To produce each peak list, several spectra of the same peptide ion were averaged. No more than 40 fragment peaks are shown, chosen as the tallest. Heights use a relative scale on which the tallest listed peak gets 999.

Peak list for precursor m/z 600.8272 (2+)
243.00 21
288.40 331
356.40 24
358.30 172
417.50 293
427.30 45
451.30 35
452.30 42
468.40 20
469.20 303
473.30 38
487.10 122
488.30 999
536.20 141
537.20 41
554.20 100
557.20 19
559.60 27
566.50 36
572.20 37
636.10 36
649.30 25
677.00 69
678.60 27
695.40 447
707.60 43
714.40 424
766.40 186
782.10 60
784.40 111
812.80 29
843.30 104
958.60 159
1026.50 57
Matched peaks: 243.00 = b2, 288.40 = y2, 358.30 = b3, 417.50 = y3, 469.20 = b4-H2O, 487.10 = b4, 488.30 = y4, 536.20 = y9++, 572.20 = a5, 695.40 = b6-H2O, 714.40 = y6, 766.40 = b7-H2O, 784.40 = b7, 843.30 = y7, 958.60 = y8, 1026.50 = b9
Putative IDs:
1. ELDELIAELR, probability 0.99
Mods: none; Formula: C52H89N13O19; Calculated monoisotopic mass: 1199.6398 Da; Share of listed intensity explained: 85%; Bonds covered: 8 of 9; From protein: High-affinity branched-chain amino acid transport ATP-binding protein LivG (livG, P0A9S7)

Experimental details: Species of origin: Escherichia coli. Ions fragmented via CID. The fragment scans are low resolution (about ±0.5 m/z).